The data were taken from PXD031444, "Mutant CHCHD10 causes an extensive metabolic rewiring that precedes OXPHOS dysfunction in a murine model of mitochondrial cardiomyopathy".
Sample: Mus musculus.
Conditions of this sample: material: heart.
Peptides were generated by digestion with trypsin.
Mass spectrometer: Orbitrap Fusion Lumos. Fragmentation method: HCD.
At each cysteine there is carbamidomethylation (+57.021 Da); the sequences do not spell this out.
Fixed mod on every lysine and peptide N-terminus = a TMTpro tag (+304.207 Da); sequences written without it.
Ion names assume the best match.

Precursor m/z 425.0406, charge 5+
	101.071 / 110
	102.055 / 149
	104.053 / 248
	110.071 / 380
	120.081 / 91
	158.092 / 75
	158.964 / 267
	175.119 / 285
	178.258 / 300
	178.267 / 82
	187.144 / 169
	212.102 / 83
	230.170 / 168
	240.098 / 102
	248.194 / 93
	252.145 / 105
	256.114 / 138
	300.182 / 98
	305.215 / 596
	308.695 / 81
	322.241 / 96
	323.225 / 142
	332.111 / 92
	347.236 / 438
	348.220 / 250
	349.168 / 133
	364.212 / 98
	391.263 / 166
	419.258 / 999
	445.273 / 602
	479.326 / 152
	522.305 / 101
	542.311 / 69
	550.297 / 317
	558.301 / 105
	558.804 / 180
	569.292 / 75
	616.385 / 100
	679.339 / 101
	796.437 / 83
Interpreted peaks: y_1 175.119; b_1 419.258; b_2 550.297; b_3 679.339; y_1-NH3 158.092; y_6-NH3++ 542.311; a_1 391.263; a_2 522.305; imm. Q 101.071; imm. E 102.055; imm. M 104.053; imm. H 110.071; intact tag 305.215
Proposed peptide: NMEQTIKDLQHR - good, 90%
Mods: only the fixed ones; Chemical formula: C78[13C]14H155N23[15N]4O27S; Backbone bonds with an ion: 4 of 11; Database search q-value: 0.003; Residues whose order the peaks leave open: Q4-H11